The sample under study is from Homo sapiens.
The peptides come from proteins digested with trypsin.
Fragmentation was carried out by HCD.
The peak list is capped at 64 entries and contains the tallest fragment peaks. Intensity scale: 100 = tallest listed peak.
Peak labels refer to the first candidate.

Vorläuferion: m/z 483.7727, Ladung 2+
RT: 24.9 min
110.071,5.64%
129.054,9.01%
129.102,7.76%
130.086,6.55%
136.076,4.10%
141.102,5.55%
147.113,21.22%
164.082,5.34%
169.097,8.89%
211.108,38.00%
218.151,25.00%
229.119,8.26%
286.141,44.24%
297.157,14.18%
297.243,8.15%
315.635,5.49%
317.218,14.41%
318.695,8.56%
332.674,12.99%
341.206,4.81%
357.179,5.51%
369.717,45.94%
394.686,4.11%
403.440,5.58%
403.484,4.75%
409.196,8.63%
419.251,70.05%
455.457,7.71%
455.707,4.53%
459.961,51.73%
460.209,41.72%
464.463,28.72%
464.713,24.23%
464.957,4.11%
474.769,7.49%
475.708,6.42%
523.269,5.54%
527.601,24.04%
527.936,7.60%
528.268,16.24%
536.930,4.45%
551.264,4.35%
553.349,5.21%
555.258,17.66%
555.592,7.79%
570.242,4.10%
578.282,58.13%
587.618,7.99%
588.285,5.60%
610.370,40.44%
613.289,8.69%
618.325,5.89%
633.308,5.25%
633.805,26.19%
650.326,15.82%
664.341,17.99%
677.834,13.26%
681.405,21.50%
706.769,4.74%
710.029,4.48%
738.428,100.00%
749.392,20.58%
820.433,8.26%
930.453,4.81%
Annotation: y1 at 147.113 | y2 at 218.151 | y3 at 317.218 | y5 at 553.349 | y6 at 610.370 | y7 at 681.405 | y7^2 at 341.206 | y8 at 738.428 | y8^2 at 369.717 | y9^2 at 419.251 | b2 at 229.119 | b3 at 286.141 | b4 at 357.179 | b6 at 551.264 | b7 at 650.326 | b8 at 749.392 | b9 at 820.433 | y1-H2O at 129.102 | y1-NH3 at 130.086 | b2-H2O at 211.108 | precursor-H2O^2 at 474.769 | Imm-H at 110.071
Leading candidate: [Acetyl]-SVGAGHVVAK
Confidence: 0.99
Alternatives: -
Formula: C42H71N13O13
Calculated mass: 965.5294 Da
Precursor error: +1.5 ppm
Share of listed intensity explained: 50%